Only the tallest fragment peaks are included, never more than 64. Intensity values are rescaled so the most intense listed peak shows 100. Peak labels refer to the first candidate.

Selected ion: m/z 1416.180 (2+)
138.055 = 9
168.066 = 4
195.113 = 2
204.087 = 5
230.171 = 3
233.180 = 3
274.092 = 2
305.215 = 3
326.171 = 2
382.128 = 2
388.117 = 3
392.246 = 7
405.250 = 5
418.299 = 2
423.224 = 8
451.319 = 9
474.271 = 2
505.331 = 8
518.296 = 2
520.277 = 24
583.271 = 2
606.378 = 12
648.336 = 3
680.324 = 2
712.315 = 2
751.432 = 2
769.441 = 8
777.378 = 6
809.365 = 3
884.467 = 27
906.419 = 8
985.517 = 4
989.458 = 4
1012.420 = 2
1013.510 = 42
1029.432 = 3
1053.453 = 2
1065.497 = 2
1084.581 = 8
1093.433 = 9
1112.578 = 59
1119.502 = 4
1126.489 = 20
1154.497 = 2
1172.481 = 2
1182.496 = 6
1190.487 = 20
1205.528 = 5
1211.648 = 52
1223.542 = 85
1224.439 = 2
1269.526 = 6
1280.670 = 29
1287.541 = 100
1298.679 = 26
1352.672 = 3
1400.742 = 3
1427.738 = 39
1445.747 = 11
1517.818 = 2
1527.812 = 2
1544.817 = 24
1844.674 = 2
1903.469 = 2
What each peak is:
382.13	y3
1093.43	y9
1190.49	y10
1287.54	y11
392.25	b1
505.33	b2
606.38	b3
769.44	b4
884.47	b5
1013.51	b6
1112.58	b7
1211.65	b8
1298.68	b9
1445.75	b10
1544.82	b11
1029.43	y9-CH4SO
1126.49	y10-CH4SO
1172.48	y10-H2O
1223.54	y11-CH4SO
1269.53	y11-H2O
751.43	b4-H2O
1280.67	b9-H2O
1427.74	b10-H2O
985.52	a6
1084.58	a7
195.11	internal-PP
326.17	internal-PLD
405.25	internal-PPPL
423.22	internal-PPLD
520.28	internal-PPPLD
583.27	internal-PLDQE
648.34	internal-PPPLDQ
680.32	internal-PPLDQE
712.32	internal-PLDQEE
305.22	intact tag
Best match: (tmtpro)-SLTYDEVVSFVPPPLDQEEM(ox)ES [99%]
Formula: C119[13C]7H192N24[15N]2O45S
Monoisotopic mass: 2830.3431 Da
Cleavages seen: 14 of 21
Protein's organism: Python bivittatus
Precursor neutral mass: 2830.345 Da

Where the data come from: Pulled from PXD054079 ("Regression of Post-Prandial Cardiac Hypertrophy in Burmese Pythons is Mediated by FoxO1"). Organism: Python bivittatus. Experimental condition: material: heart ventricle tissue; mixed: pooled feeding timepoints (TMT multiplex). Proteins were subjected to digestion with trypsin. Analysis was carried out on Q Exactive HF-X. The software merged each recognised isotope cluster into one peak at charge 1.